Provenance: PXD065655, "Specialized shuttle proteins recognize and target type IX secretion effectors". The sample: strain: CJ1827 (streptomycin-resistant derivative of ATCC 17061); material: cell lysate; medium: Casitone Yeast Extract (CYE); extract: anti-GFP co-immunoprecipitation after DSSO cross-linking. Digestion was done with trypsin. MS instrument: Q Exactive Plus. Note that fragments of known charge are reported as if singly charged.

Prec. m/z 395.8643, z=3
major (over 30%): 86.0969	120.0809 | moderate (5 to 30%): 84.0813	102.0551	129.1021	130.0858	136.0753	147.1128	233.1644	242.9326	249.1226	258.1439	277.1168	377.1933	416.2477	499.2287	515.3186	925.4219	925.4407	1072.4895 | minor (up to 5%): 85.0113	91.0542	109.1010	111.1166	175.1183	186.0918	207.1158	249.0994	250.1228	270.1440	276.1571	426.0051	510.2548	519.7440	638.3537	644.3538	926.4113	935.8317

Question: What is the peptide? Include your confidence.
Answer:
* IFGDDKSFEK, almost certain

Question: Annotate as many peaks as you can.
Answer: 147.1128 [y(1)] | 276.1571 [y(2)] | 510.2548 [y(4)] | 638.3537 [y(5)] | 377.1933 [y(6) 2+] | 925.4219 [y(8)] | 1072.4895 [y(9)] | 129.1021 [y(1)-H2O] | 130.0858 [y(1)-NH3] | 258.1439 [y(2)-H2O] | 233.1644 [a(2)] | 249.1226 [int(FE-CO)] | 277.1168 [int(FE)] | 84.0813 [imm K-NH3] | 86.0969 [imm L/I] | 102.0551 [imm E] | 120.0809 [imm F]

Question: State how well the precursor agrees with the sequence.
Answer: By calculation the m/z is 395.8644, which means an error of -0.2 ppm.

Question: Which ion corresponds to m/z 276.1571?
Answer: The ion observed at m/z 276.1571 is y(2). It represents the last 2 residues (EK), charge 1+.

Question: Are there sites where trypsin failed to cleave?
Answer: Yes; the enzyme missed 1, after K6.

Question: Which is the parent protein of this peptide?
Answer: Small ribosomal subunit protein uS4 (rpsD, A5FN16), residues 19 to 28.